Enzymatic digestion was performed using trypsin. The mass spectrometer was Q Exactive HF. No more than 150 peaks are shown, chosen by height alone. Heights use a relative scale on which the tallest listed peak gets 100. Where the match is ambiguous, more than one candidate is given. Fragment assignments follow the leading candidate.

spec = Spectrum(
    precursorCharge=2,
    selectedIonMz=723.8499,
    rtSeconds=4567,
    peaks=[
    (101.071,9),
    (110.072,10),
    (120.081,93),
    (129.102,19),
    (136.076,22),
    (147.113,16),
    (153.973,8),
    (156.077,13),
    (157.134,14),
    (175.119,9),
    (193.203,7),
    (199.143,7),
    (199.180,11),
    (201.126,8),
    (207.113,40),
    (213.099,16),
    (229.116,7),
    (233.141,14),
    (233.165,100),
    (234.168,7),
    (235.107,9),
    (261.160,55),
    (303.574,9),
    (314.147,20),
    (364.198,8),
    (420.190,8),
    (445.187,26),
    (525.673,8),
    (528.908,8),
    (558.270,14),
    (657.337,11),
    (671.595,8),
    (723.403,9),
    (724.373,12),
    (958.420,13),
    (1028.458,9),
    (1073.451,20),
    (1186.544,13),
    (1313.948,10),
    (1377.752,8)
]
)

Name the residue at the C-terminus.
Histidine [H].

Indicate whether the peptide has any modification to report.
None.

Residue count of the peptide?
Residue count: 13.

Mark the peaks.
a2: 233.165
imm(F): 120.081
b2: 261.160
y4: 445.187
y10: 1073.451
y3: 314.147
y2: 213.099
y5: 558.270
y9: 958.420
y11: 1186.544
y1: 156.077
y6: 657.337
imm(H): 110.072
a2 13C: 234.168

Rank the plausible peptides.
FLLDGDEVIMTGH
Estimated probability: 99%
Alternatives: none found